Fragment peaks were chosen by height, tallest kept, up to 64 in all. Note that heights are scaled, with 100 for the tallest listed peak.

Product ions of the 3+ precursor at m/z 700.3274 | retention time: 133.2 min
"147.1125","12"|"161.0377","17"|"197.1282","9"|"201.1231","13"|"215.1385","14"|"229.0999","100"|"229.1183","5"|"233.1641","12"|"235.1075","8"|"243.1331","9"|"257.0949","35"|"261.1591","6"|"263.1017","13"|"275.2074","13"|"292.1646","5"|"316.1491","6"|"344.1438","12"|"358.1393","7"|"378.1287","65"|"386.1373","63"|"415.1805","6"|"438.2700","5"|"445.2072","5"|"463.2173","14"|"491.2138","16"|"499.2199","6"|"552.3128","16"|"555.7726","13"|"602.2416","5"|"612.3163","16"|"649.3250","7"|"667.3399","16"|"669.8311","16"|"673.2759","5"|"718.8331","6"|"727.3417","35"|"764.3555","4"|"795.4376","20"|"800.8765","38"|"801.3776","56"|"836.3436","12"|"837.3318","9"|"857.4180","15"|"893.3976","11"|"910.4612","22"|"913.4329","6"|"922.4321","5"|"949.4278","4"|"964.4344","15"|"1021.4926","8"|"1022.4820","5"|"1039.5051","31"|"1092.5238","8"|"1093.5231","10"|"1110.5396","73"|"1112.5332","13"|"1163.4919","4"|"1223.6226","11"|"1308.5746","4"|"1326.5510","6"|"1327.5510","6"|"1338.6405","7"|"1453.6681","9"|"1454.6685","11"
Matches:
* C[+39.9949]IELFDDIAEDKDNYKK [more likely than not]
Measured neutral mass: 2097.960 Da
Identified fragments:
| m/z | ion |
|---|---|
| 147.1125 | y1 |
| 201.1231 | internal DI-CO |
| 215.1385 | internal IE-CO |
| 229.0999 | a2 |
| 229.1183 | internal DI |
| 233.1641 | internal LF-CO |
| 235.1075 | internal FD-CO |
| 243.1331 | internal IE |
| 257.0949 | b2 |
| 261.1591 | internal LF |
| 263.1017 | internal FD |
| 275.2074 | y2 |
| 292.1646 | internal YK |
| 344.1438 | internal DDI |
| 358.1393 | a3 |
| 378.1287 | internal FDD |
| 386.1373 | b3 |
| 415.1805 | internal DDIA |
| 438.2700 | y3 |
| 491.2138 | internal LFDD |
| 499.2199 | b4 |
| 552.3128 | y4 |
| 555.7726 | y9++ |
| 612.3163 | y10++ |
| 649.3250 | y5-H2O |
| 667.3399 | y5 |
| 669.8311 | y11++ |
| 718.8331 | y12-NH3++ |
| 727.3417 | y12++ |
| 795.4376 | y6 |
| 800.8765 | y13++ |
| 801.3776 | y13++ 13C |
| 857.4180 | y14++ |
| 910.4612 | y7 |
| 913.4329 | y15-NH3++ |
| 1021.4926 | y8-H2O |
| 1022.4820 | y8-NH3 |
| 1039.5051 | y8 |
| 1092.5238 | y9-H2O |
| 1093.5231 | y9-NH3 |
| 1110.5396 | y9 |
| 1223.6226 | y10 |
| 1338.6405 | y11 |
| 1453.6681 | y12 |
| 1454.6685 | y12 13C |

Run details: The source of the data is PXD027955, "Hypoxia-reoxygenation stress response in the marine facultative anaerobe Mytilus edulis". Sampled organism(s): Mytilus edulis. Sample conditions: material: digestive gland mitochondria; extract: phosphoprotein enrichment; treatment: hypoxia-reoxygenation (10 min anoxia, 15 min reoxygenation). Peptides were generated by digestion with trypsin. Acquired on Q Exactive.